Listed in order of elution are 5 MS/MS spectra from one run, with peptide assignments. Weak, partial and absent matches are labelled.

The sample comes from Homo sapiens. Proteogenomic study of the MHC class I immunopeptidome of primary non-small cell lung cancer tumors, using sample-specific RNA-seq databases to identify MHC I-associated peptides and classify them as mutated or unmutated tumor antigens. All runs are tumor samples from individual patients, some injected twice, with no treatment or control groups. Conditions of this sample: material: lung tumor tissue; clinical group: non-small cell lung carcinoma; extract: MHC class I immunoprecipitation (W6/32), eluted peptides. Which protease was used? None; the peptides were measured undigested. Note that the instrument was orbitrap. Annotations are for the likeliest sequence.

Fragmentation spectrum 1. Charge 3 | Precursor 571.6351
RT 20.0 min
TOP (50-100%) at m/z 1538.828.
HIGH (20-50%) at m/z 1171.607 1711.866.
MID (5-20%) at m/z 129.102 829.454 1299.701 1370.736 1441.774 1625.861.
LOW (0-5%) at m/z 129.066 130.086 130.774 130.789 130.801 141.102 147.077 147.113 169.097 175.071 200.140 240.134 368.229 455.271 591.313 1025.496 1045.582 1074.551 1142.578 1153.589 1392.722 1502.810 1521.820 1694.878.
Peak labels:
mz,ion
1538.828,y16
1171.607,y12
129.102,y1-H2O
1441.774,y15
1370.736,y14
1299.701,y13
1625.861,y17
829.454,y8
240.134,internal-PAA
147.077,a2
368.229,internal-PAAK
200.140,y2-H2O
169.097,internal-PA
175.071,b2
1153.589,y12-H2O
147.113,y1
141.102,internal-PA-CO
130.086,y1-NH3
1074.551,y11
Proposed peptide: SSPAAKPGSTPSRPSSAK
Chance of being right: 0.99
Modifications: none | Calculated monoisotopic mass: 1711.8853 Da | Precursor mass error: -1.1 ppm | Matched intensity: 79% | Protein match: Microtubule-associated protein RP/EB family member 2 (MAPRE2, Q15555) | Observed mass: 1711.883 Da

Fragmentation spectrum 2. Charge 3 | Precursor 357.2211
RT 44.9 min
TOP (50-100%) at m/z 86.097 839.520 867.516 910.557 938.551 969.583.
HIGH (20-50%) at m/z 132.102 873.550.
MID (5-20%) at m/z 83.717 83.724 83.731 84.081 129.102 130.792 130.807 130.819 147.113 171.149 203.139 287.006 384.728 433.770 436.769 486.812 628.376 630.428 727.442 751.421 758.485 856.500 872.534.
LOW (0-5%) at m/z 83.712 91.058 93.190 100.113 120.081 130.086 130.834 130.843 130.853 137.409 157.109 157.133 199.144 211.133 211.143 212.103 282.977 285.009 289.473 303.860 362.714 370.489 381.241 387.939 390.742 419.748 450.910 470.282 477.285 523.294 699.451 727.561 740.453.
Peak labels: none made
Proposed peptide: none found
Observed mass: 1068.641 Da

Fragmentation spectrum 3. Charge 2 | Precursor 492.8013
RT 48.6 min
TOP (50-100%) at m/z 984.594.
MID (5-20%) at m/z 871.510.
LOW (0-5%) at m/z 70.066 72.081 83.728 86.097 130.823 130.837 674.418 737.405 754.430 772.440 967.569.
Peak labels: none made
Proposed peptide: unassigned
Observed mass: 983.588 Da

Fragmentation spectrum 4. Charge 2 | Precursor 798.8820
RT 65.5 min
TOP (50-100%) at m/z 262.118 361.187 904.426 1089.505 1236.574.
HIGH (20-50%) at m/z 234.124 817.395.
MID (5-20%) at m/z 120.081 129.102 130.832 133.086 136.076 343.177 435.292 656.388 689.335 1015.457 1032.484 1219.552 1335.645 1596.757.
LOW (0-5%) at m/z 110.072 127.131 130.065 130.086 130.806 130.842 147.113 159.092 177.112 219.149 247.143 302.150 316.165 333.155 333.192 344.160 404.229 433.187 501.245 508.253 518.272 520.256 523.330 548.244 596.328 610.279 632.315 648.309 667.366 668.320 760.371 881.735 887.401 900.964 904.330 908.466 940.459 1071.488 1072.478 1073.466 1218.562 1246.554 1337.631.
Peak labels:
mz,ion
1236.574,y12
361.187,b3
1089.505,y11
262.118,b2
904.426,y9
234.124,a2
817.395,y8
1335.645,y13
120.081,F immonium
689.335,y6
1015.457,y10-NH3
1219.552,y12-NH3
1596.757,parent
129.102,y1-H2O
343.177,b3-H2O
1032.484,y10
219.149,internal-FV-CO
518.272,y4
344.160,b3-NH3
247.143,internal-FV
760.371,y7
1072.478,y11-NH3
147.113,y1
333.155,internal-FGQ
404.229,y3
508.253,b4
333.192,a3
1071.488,y11-H2O
1218.562,y12-H2O
632.315,y5
887.401,y9-NH3
130.086,y1-NH3
159.092,W immonium
548.244,b5-NH3
668.320,y13++
610.279,y12-NH3++
501.245,y4-NH3
Proposed peptide: NFVFGQSGAGNNWAK
Chance of being right: 0.95
Modifications: none | Calculated monoisotopic mass: 1595.7481 Da | Precursor mass error: +0.8 ppm | Matched intensity: 86% | Observed mass: 1595.749 Da

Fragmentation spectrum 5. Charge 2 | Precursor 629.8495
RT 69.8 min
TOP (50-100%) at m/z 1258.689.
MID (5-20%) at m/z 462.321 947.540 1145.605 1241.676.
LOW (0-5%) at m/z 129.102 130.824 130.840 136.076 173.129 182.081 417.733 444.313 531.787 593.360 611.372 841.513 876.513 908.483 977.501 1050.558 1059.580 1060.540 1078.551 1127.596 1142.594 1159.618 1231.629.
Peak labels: none made
Proposed peptide: unidentified
Observed mass: 1257.684 Da